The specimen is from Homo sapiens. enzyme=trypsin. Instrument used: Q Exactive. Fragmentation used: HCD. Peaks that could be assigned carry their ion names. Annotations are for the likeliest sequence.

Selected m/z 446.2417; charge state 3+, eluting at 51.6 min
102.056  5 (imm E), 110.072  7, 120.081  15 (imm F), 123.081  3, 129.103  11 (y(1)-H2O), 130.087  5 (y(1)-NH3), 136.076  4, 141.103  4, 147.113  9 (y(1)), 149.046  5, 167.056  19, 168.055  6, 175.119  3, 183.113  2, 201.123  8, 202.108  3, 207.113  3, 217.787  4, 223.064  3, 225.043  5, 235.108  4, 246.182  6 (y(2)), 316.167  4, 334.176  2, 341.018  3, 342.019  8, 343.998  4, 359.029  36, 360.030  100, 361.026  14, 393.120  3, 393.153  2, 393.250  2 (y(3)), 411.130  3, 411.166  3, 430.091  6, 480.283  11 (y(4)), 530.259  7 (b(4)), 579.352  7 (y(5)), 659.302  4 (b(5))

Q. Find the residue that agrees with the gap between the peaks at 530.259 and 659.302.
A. They sit 129.043 apart, and that matches glutamate (E) (residue mass 129.043).

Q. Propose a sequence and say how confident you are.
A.
#1 SK(gg)AEEVVSFVK | 0.99